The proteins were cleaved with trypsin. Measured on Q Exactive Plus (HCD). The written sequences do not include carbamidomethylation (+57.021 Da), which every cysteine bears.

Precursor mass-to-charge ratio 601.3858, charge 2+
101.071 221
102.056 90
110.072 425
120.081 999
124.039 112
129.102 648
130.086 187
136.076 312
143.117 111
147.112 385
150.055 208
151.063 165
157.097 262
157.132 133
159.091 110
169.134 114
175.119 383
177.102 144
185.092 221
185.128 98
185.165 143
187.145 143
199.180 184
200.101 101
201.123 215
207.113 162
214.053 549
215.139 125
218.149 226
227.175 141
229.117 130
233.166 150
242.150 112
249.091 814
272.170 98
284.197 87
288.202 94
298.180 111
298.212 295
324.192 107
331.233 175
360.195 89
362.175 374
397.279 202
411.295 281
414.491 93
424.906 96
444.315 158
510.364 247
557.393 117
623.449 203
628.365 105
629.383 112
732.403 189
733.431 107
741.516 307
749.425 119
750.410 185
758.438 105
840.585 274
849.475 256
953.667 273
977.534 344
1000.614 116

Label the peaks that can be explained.
- 147.112: y1
- 218.149: y2
- 331.233: y3
- 444.315: y4
- 557.393: y5
- 741.516: y7
- 840.585: y8
- 953.667: y9
- 249.091: b2
- 362.175: b3
- 758.438: b7
- 129.102: y1-H2O
- 130.086: y1-NH3
- 201.123: y2-NH3
- 185.092: b2-CH4SO
- 284.197: int. VLA
- 298.212: int. LAL
- 360.195: int. M[Oxidation]LV
- 397.279: int. LVLA
- 411.295: int. LALL

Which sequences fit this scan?
TM[Oxidation]LVLALLLAK (firm)

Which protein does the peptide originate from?
BH3-interacting domain death agonist (BID, P55957), residues 147 to 157.